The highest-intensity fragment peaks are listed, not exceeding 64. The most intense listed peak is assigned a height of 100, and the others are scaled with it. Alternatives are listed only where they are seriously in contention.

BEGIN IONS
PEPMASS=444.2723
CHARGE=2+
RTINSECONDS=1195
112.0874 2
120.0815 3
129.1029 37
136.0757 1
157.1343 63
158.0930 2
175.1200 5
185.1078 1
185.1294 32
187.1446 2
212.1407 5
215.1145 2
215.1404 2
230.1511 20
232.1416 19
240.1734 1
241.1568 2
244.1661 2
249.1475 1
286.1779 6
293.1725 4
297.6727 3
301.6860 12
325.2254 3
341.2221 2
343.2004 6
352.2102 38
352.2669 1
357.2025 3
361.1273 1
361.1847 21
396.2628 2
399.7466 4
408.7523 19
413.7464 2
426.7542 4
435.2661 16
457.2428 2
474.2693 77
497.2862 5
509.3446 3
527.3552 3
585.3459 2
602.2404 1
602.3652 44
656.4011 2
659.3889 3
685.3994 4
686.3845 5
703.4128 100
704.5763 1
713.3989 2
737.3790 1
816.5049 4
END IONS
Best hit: ALTKLEGR (99%)
Mods: none
Chemical formula: C38H70N12O12
Calculated monoisotopic mass: 886.5236 Da
Error: +7.2 ppm
Intensity explained: 86%
Backbone bonds with an ion: 7 of 7
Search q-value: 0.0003
Protein match: Small ribosomal subunit protein uS9 (rpsI, A0A4P6HSB2)
Location: 53-60
Specificity: one end was not made by the enzyme
Marked peaks: {"112.0874": "imm R-NH3", "157.1343": "a2", "158.0930": "y1-NH3", "175.1200": "y1", "185.1294": "b2", "187.1446": "internal LT-CO", "212.1407": "internal TK-H2O", "215.1145": "y2-NH3", "215.1404": "internal LT", "230.1511": "internal TK", "232.1416": "y2", "286.1779": "b3", "293.1725": "y5-NH3²⁺", "301.6860": "y5²⁺", "352.2102": "y6²⁺", "361.1847": "y3", "396.2628": "b4-H2O", "399.7466": "y7-H2O²⁺", "408.7523": "y7²⁺", "435.2661": "prec-H2O²⁺", "457.2428": "y4-NH3", "474.2693": "y4", "509.3446": "b5-H2O", "527.3552": "b5", "602.3652": "y5", "656.4011": "b6", "685.3994": "y6-H2O", "686.3845": "y6-NH3", "703.4128": "y6", "816.5049": "y7"}

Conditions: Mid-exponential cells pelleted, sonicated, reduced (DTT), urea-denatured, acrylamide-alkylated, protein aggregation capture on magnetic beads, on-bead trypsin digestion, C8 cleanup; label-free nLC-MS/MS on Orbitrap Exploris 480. The sample: material: cells; genotype: wild type; treatment: electron donor: ethanol; dose: 20 mM; medium: sulfate basal medium with cobalt and vitamin B12; time: mid-exponential phase. The protease here was trypsin. Spectra were recorded on Orbitrap Exploris 480 using HCD fragmentation.